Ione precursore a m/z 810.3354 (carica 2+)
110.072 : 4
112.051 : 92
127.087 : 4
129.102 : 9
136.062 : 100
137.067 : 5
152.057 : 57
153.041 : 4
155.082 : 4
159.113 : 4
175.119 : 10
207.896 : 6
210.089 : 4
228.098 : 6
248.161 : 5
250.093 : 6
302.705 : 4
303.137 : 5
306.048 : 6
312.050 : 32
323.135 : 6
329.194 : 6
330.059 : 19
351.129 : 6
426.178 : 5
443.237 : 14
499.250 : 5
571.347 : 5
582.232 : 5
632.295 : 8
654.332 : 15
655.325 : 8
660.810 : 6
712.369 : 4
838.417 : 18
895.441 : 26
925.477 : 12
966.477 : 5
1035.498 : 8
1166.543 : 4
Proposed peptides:
1. SNGPMS[+79.9663]AGPSPNGGPGR: 99%
Mods: phosphorylation on S6
Calculated mass: 1618.6559 Da
Precursor error: +0.2 ppm
Backbone bonds with an ion: 7 of 16
Organism: Neurospora crassa
Observed mass: 1618.656 Da
Order not shown by the fragments: S1-S6, P9-S10, P11-N12, P15-G16
Peak labels: y(1) (175.119), y(3) (329.194), y(5) (443.237), y(14)-H3PO4^2+ (632.295), y(7) (654.332), y(15)-H3PO4^2+ (660.810), y(9) (838.417), y(10) (895.441), y(11) (966.477), y(12)-H3PO4 (1035.498), y(13)-H3PO4 (1166.543)

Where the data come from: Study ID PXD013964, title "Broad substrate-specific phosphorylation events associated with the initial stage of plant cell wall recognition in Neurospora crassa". Sample organism: Neurospora crassa. The sample: strain: FGSC 2489; genotype: wild type; medium: Vogel's salts, pre-grown on 2% sucrose; treatment: glucomannodextrins; dose: 2 mM; time: 2 minute; extract: IMAC phosphopeptide enrichment. Protein cleavage by trypsin. Acquisition instrument: Q Exactive.